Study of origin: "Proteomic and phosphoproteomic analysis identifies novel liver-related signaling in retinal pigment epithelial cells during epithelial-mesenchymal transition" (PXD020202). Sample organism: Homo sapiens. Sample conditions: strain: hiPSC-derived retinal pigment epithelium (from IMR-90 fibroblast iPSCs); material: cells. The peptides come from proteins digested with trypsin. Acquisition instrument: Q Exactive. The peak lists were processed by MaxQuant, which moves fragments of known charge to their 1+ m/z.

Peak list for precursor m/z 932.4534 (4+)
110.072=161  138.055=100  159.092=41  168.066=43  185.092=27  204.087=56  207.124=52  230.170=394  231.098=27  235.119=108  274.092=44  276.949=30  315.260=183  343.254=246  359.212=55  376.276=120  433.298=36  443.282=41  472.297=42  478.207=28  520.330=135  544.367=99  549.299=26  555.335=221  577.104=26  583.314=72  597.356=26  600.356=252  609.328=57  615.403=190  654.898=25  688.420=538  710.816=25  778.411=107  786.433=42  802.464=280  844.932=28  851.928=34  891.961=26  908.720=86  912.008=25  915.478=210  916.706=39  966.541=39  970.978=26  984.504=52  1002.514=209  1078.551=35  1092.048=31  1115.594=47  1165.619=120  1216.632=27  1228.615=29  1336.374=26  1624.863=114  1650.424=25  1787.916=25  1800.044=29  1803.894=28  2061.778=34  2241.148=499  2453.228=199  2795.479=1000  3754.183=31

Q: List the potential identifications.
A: [+229.1629]-EIQWESLTTSAAEGAHPS[+79.9663]PLM[+15.9949]PHENPASGK[+229.1629] - almost certain

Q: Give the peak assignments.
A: y1 +K[+229.1629] = 376.276, y2 +G = 433.298, y3 +S = 520.330, y5 +PA = 688.420, y6 +N = 802.464, y9 +PHE = 1165.619, y9 2+ = 583.314, b1 +[+229.1629]-E = 359.212, b2 +I = 472.297, b3 +Q = 600.356, b4 +W = 786.433, b5 +E = 915.478, b6 +S = 1002.514, b7 +L = 1115.594, b8 +T = 1216.632, b15 = 1803.894, b16 2+ +H = 970.978, y14-H3PO4 2+ = 844.932, b6-H2O = 984.504, PHEN internal = 478.207, Imm-H = 110.072, Imm-W = 159.092, tag ion = 230.170

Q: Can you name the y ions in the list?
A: y1, y2, y3, y5, y6 and y9.

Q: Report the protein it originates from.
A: G-protein coupled receptor 143 (GPR143, P51810), residues 326 to 355.

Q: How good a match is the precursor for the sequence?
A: Since the calculated m/z is 932.4523, the error works out to +1.1 ppm.